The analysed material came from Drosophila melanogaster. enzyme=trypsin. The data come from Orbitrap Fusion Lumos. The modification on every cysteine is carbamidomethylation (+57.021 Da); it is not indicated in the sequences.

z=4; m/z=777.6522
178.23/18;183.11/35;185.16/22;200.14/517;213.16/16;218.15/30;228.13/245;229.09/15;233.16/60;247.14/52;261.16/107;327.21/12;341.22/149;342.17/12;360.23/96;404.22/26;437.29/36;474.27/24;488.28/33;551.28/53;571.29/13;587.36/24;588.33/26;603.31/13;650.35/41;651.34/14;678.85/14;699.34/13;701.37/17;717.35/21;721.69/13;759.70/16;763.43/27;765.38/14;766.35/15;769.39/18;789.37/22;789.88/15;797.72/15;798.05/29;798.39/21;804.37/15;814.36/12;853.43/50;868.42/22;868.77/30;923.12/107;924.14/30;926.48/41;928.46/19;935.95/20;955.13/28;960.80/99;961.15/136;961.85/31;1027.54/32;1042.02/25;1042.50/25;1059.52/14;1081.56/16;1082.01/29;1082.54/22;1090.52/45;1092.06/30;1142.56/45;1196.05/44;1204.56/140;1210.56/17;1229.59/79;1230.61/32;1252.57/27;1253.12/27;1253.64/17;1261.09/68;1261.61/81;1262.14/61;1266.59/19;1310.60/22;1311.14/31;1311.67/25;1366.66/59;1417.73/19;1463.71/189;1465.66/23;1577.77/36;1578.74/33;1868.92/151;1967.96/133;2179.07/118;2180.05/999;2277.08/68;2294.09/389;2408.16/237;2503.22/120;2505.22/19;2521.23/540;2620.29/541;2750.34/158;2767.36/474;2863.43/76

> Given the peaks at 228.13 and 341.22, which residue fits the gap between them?
Gap 113.09: leucine or isoleucine (L/I), residue mass 113.08.

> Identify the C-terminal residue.
Lysine, i.e. K.

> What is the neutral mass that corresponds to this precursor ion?
3106.580 Da, found by subtracting 1.00728 from the m/z and multiplying the difference by 4.

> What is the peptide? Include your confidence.
* NILFVINNPDVYKNPHSDTYIVFGEAK (confidence 0.99)

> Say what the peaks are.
{"218.15": "y2", "404.22": "y4", "551.28": "y5", "650.35": "y6", "763.43": "y7", "1027.54": "y9", "1142.56": "y10", "1229.59": "y11", "1366.66": "y12", "1463.71": "y13", "1577.77": "y14", "789.37": "y14^2", "853.43": "y15^2", "1868.92": "y16", "1967.96": "y17", "1042.02": "y18^2", "2180.05": "y19", "1090.52": "y19^2", "2294.09": "y20", "765.38": "y20^3", "2408.16": "y21", "1204.56": "y21^2", "2521.23": "y22", "2620.29": "y23", "2767.36": "y24", "923.12": "y24^3", "228.13": "b2", "341.22": "b3", "488.28": "b4", "587.36": "b5", "1082.01": "y19-NH3^2", "2277.08": "y20-NH3", "1196.05": "y21-NH3^2", "2503.22": "y22-H2O", "2750.34": "y24-NH3", "2863.43": "y25-NH3", "1082.54": "b19-H2O^2", "200.14": "a2", "185.16": "int VI-CO", "213.16": "int VI", "229.09": "int NN", "233.16": "int LF-CO", "247.14": "int FV", "261.16": "int LF", "360.23": "int LFV", "474.27": "int FVIN", "717.35": "int PDVYKN"}

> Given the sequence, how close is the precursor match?
theoretical_mz=777.6514; error=+1.1 ppm.

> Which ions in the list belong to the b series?
b2, b3, b4 and b5.

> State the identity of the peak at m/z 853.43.
For m/z 853.43, the assignment is y15^2: the last 15 residues (KNPHSDTYIVFGEAK), charge 2+.